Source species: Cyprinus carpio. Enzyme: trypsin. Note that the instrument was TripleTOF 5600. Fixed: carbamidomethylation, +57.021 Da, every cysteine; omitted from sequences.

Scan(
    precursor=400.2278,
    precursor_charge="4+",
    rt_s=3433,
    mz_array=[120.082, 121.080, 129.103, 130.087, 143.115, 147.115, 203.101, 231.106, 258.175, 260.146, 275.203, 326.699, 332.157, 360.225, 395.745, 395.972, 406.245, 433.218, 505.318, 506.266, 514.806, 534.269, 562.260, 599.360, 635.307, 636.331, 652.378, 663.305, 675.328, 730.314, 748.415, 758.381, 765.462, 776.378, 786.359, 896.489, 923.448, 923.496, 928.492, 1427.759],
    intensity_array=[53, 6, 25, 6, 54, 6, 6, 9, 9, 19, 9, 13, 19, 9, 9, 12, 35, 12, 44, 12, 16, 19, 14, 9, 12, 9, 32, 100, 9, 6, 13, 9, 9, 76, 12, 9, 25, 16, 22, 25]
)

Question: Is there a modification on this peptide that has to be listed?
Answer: No, none to report.

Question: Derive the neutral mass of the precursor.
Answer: 1596.882 Da; that is (m/z − 1.00728) times 4.

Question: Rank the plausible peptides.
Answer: GLTERFELFVMKK
Conf.: good

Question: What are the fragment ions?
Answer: 120.082 is immonium F, 130.087 is y1-NH3, 143.115 is a2, 147.115 is y1, 258.175 is y2-NH3, 275.203 is y2, 326.699 is y5++, 360.225 is int(LFV), 395.972 is p-NH3++++, 406.245 is y3, 433.218 is int(ERF), 505.318 is y4, 562.260 is int(ERFE), 652.378 is y5, 765.462 is y6, 928.492 is b8-H2O, 1427.759 is y11

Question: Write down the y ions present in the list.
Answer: y1, y2, y3, y4, y5, y6 and y11.

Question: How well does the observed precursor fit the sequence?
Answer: +7.7 ppm, based on a calculated m/z of 400.2247.

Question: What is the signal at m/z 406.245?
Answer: m/z 406.245 is labelled y3, which refers to the last 3 residues (MKK), charge 1+.

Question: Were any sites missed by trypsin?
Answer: Yes; the enzyme missed 2, after R5 and K12.